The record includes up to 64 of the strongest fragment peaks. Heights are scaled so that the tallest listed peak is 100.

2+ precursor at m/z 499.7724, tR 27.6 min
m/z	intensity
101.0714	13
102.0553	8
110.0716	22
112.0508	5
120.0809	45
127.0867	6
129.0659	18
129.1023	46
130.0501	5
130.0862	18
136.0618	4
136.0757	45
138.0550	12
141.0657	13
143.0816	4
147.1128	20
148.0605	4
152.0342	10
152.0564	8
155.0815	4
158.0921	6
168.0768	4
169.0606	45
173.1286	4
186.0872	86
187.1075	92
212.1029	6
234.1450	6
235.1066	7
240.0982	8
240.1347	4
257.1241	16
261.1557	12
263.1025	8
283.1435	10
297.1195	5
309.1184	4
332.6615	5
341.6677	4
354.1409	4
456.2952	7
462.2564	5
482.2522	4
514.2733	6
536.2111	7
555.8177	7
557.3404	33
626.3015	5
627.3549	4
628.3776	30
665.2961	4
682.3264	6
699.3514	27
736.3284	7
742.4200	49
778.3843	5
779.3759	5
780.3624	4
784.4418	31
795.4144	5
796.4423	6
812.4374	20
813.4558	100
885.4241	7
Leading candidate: GQANATRIPA (confident)
Calculated mass: 997.5305 Da | Bonds covered: 7 of 9 | Protein match: Microtubule-associated protein tau (MAPT, P10636) | Cleavage: one end was not made by the enzyme
Peak annotations:
101.0714	13	Imm-Q
102.0553	8	?
110.0716	22	?
112.0508	5	?
120.0809	45	?
127.0867	6	?
129.0659	18	?
129.1023	46	?
130.0501	5	?
130.0862	18	?
136.0618	4	?
136.0757	45	?
138.0550	12	?
141.0657	13	?
143.0816	4	?
147.1128	20	?
148.0605	4	?
152.0342	10	?
152.0564	8	?
155.0815	4	?
158.0921	6	a2
168.0768	4	b2-H2O
169.0606	45	b2-NH3
173.1286	4	?
186.0872	86	b2
187.1075	92	y2
212.1029	6	?
234.1450	6	?
235.1066	7	?
240.0982	8	b3-NH3
240.1347	4	?
257.1241	16	b3
261.1557	12	?
263.1025	8	?
283.1435	10	?
297.1195	5	?
309.1184	4	?
332.6615	5	?
341.6677	4	b7-NH3^2+
354.1409	4	b4-NH3
456.2952	7	y4
462.2564	5	y9-H2O^2+
482.2522	4	?
514.2733	6	?
536.2111	7	?
555.8177	7	?
557.3404	33	y5
626.3015	5	?
627.3549	4	?
628.3776	30	y6
665.2961	4	?
682.3264	6	b7-NH3
699.3514	27	b7
736.3284	7	?
742.4200	49	y7
778.3843	5	?
779.3759	5	?
780.3624	4	?
784.4418	31	a8
795.4144	5	b8-NH3
796.4423	6	?
812.4374	20	b8
813.4558	100	y8
885.4241	7	?

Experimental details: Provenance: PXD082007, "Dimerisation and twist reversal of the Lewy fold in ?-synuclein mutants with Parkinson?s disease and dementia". In terms of species, the sample is from Homo sapiens. Sample details: material: brain; extract: sarkosyl-insoluble fraction; method: label-free LC-MS/MS, Q Exactive Plus. Digest: trypsin. Peptides were fragmented with HCD.